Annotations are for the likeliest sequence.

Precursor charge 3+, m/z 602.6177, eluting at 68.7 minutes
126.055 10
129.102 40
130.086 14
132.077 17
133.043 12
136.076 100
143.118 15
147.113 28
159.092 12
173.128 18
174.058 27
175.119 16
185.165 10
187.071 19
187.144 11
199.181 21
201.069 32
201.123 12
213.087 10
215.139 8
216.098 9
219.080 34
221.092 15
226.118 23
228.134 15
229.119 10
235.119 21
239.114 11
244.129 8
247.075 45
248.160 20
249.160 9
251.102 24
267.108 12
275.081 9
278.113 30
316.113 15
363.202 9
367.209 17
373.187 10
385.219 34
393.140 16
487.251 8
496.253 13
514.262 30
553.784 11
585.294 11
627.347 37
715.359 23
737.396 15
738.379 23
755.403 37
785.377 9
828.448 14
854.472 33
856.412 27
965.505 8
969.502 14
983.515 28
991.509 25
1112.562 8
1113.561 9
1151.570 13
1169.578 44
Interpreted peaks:
147.113: y1 +K
248.160: y2 +T
385.219: y3 +H
514.262: y4 +E
627.347: y5 +I
755.403: y6 +Q
854.472: y7 +V
983.515: y8 +E
1112.562: y9 +E
1169.578: y10 +G
585.294: y10^2+
247.075: b2 +MD
129.102: y1-18
130.086: y1-17
367.209: y3-18
496.253: y4-18
737.396: y6-18
738.379: y6-17
965.505: y8-18
1151.570: y10-18
219.080: a2
187.071: int. GE
201.123: int. EV-28
221.092: int. YG
228.134: int. VQ
229.119: int. EV
239.114: int. HT
267.108: int. EH
278.113: int. YGG
316.113: int. GEE
393.140: int. DYGG
136.076: imm(Y)
1113.561: y9 isotope
Hits:
  MDYGGLGEEVQIEHTK - secure
Modified residues: none
Chemical formula: C77H120N20O28S
Matched intensity: 63%
Residues the ladder does not order: M1-D2, Y3-L6
Likely also present: LTYILDGGPEK/2 at m/z 603.32, with b2 215.139, y5 487.251, y7 715.359, y8 828.448, y9 991.509

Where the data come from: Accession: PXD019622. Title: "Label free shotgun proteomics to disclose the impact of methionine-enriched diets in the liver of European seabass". The sample analysed here came from Dicentrarchus labrax. The sample: material: liver; time: 85 days of feeding. The peptides come from proteins digested with trypsin. MS/MS acquired on Q Exactive.